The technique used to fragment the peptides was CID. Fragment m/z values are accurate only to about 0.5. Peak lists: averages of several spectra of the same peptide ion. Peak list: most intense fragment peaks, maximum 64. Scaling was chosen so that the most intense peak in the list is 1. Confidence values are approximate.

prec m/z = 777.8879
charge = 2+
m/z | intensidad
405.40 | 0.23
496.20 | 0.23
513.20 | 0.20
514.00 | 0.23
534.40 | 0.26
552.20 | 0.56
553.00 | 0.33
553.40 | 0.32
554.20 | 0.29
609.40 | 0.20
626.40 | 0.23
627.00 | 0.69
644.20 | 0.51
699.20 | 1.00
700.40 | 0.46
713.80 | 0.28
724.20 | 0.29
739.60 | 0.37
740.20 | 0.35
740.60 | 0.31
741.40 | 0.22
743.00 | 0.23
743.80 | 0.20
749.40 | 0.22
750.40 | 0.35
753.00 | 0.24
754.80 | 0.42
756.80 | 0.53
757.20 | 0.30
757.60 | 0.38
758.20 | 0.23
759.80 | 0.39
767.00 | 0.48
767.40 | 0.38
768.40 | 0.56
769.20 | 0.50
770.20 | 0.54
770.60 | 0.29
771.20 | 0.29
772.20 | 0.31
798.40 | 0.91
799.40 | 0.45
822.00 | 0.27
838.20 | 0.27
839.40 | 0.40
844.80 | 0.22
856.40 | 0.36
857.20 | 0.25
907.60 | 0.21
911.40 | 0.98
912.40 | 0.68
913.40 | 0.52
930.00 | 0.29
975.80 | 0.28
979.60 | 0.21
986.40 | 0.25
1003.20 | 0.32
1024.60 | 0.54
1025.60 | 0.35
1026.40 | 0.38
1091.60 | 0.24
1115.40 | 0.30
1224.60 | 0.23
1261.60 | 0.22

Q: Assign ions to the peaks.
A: b5-H2O+ or y8++ = 513.20 | y4+ = 552.20 | b6+ = 644.20 | y5+ = 699.20 | y6+ = 798.40 | y6+ M+1 = 799.40 | b8+ = 856.40 | y7+ = 911.40 | y7+ M+1 = 912.40 | b9-NH3+ = 986.40 | y8+ = 1024.60 | y8+ M+1 = 1025.60 | b11+ = 1261.60

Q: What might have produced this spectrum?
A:
- TGENEIIVFEEFK: 99%

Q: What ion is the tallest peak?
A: For m/z 699.20, the assignment is y5+: the last 5 residues (FEEFK), charge 1+.

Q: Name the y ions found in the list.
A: y4, y5, y6, y7 and y8.

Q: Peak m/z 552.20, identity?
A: m/z 552.20 is labelled y4+, which refers to the last 4 residues (EEFK), charge 1+.